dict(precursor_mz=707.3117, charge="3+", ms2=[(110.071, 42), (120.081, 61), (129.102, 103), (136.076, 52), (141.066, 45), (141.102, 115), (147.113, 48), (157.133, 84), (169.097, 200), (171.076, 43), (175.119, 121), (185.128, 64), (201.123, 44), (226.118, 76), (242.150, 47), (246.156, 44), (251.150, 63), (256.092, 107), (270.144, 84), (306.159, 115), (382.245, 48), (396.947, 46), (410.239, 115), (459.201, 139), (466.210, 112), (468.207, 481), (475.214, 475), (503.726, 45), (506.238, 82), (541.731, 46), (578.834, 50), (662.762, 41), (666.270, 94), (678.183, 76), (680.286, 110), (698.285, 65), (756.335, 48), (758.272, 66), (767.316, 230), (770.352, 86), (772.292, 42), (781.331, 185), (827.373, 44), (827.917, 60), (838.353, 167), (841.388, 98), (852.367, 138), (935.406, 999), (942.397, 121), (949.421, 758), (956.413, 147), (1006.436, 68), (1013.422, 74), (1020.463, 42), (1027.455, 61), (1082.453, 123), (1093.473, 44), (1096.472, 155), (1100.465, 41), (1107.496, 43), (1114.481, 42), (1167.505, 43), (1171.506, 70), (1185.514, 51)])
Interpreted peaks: y1 +R 175.119; y2 +M 306.159; y4 +AE 506.238; y5 +C[Carbamidomethyl] 666.270; y6 +T 767.316; y7 +A 838.353; y8 +P 935.406; y8^2 468.207; y9 +A 1006.436; y9^2 503.726; y10 +S 1093.473; b2 +AL 185.128; b3 +G 242.150; b5 +PA 410.239; b8 +GC[Propionamide]E 770.352; b9 +A 841.388; b10 +D 956.413; b11 +A 1027.455; b12 +S 1114.481; b13 +A 1185.514; y8-H2O^2 459.201; b12-H2O 1096.472; b13-H2O 1167.505; a2 157.133; a5 382.245; PA-CO internal 141.102; PA internal 169.097; GPA internal 226.118; PAT internal 270.144
Candidate: ALGPAGC[Propionamide]EADASAPATC[Carbamidomethyl]AEMR (70%)

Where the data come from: Sample source (organism): Homo sapiens. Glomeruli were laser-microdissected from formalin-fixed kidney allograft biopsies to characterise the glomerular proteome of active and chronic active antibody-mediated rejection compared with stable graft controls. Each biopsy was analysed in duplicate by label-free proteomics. Sample conditions: material: laser-microdissected glomeruli from FFPE kidney allograft biopsy. enzyme=trypsin. Acquisition instrument: Orbitrap Fusion Lumos.